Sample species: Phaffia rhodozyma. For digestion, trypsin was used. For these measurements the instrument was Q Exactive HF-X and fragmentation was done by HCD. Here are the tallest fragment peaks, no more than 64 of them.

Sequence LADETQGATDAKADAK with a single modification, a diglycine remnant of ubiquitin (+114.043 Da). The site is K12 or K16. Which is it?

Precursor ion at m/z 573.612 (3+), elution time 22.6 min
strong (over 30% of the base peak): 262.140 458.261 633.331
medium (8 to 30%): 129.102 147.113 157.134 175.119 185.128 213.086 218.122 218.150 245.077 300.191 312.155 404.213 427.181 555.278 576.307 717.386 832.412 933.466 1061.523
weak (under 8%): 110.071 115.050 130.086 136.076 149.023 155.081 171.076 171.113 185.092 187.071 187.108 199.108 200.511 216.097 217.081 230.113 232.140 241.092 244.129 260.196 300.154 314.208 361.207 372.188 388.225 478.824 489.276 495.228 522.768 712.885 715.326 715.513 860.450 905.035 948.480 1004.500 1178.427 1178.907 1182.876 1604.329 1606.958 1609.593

Putting the modification on K12 matches y1 at 147.113, y2 at 218.150 and y4 at 404.213; putting it on K16 does not. Position of the modification: K12. Written out: LADETQGATDAK(gg)ADAK.

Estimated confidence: confident, 99%
Annotated peaks:
y1: 147.113
y2: 218.150
y4: 404.213
y6: 717.386
y7: 832.412
y8: 933.466
y9: 1004.500
y10: 1061.523
b2: 185.128
b3: 300.154
b7: 715.326
y1-H2O: 129.102
y1-NH3: 130.086
a2: 157.134
internal GAT: 230.113